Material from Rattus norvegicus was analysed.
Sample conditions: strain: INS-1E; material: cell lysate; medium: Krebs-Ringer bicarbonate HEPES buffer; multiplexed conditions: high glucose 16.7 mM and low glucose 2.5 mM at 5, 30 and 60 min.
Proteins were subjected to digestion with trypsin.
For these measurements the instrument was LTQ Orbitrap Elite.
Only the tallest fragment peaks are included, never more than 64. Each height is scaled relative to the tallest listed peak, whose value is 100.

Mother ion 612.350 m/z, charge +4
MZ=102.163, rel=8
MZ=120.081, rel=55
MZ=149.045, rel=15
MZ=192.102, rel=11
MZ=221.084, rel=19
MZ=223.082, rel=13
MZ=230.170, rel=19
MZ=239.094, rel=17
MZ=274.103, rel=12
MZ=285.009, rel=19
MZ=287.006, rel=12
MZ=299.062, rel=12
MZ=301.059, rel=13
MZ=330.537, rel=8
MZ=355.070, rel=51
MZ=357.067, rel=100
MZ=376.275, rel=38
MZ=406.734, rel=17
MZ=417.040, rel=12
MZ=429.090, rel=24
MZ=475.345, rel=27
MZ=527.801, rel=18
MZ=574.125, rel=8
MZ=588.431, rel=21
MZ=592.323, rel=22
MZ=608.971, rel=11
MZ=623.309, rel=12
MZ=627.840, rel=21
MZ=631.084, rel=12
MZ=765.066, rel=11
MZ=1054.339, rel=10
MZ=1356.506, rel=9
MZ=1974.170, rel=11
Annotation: {"376.275": "y1 +K(+229.16)", "475.345": "y2 +V", "588.431": "y3 +L", "406.734": "b5++", "527.801": "b7++ +LE", "592.323": "b8++ +E", "627.840": "b9++ +A", "274.103": "TGD internal", "120.081": "immonium F", "230.170": "whole tag"}
Proposed sequence: (+229.16)-GQHFILEEAITGDFALVK(+229.16) (prob. 0.90)
PTMs: a TMT 6/10/11-plex tag on the N-terminus and a TMT 6/10/11-plex tag on K18
Elemental formula: C108[13C]8H182N24[15N]2O31
Intensity explained: 37%
Cleavages seen: 7 of 17
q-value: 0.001
Protein match: Succinyl-CoA:3-ketoacid coenzyme A transferase 1, mitochondrial (Oxct1, B2GV06)
Measured neutral mass: 2445.371 Da